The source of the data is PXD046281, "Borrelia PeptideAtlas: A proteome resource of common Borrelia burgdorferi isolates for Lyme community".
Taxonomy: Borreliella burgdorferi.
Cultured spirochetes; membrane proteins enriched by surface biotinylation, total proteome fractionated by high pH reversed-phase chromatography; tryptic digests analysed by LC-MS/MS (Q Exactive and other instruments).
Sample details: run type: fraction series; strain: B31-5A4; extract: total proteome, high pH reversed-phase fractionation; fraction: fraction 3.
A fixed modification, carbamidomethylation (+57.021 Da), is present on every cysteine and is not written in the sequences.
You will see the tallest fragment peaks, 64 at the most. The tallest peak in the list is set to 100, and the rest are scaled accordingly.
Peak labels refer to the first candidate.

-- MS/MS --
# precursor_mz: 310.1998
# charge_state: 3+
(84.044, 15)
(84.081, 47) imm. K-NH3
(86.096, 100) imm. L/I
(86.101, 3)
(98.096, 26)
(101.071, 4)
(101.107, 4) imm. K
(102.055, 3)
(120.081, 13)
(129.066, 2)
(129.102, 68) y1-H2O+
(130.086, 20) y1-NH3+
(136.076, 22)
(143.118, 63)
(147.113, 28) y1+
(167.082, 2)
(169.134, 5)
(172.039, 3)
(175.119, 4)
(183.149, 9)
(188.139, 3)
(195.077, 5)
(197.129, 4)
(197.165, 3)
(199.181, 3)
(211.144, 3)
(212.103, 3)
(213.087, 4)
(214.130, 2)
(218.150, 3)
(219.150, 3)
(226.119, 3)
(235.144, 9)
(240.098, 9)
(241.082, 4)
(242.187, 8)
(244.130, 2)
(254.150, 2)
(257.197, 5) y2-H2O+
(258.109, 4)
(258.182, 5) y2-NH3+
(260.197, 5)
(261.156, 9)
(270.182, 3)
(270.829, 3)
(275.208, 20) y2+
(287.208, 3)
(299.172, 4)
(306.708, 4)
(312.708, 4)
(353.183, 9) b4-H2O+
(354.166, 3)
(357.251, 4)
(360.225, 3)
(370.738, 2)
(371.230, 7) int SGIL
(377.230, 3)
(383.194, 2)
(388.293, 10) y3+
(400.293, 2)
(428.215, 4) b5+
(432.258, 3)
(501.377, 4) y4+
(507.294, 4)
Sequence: [Acetyl]-LGASGILKK 99%
Modifications: acetylation on the N-terminus; Molecular formula: C42H77N11O12; Monoisotopic mass: 927.5753 Da; Bonds covered: 4 of 8; Neutral mass: 927.578 Da; Order not fixed by the main ion series: L1-G5